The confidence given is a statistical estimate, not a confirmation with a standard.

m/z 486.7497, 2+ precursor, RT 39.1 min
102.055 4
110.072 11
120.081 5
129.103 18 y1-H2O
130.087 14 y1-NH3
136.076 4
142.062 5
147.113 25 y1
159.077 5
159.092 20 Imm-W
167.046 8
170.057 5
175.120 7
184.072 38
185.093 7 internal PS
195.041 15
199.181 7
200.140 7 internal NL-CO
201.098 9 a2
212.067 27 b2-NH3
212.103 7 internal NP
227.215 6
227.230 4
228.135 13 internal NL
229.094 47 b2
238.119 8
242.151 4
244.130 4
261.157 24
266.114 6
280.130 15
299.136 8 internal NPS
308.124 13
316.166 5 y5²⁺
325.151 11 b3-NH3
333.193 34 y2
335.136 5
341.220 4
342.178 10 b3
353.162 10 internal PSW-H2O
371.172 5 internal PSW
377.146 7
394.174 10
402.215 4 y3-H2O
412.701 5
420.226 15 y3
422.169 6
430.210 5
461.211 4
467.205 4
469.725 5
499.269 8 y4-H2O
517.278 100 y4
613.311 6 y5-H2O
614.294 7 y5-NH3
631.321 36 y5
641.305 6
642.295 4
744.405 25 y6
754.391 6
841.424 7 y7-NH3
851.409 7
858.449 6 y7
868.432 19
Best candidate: NNLNPSWK
Posterior probability: 99%
Not ruled out: none found
Mods: none; Formula: C43H65N13O13; Bond coverage: 7 of 7; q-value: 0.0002; Protein match: Copine-3 (cpne1, A0A8M2BH47); Location: 190-197; Taxon: Danio rerio

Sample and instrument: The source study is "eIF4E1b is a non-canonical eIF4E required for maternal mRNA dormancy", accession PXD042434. Sample organism: Danio rerio. The study asks how the germline-specific cap-binding protein eIF4E1b stores and represses maternal mRNAs in zebrafish. Interaction partners were identified by anti-GFP immunoprecipitation with mass spectrometry from oocytes and embryos expressing GFP-tagged eIF4E1b or eIF4E1c, with wild-type lysates as bead controls. TMT proteomics of embryo stages and proteomics of mutant gonads were also performed. Proteins were proteolysed with trypsin. The peptide ions were fragmented by HCD.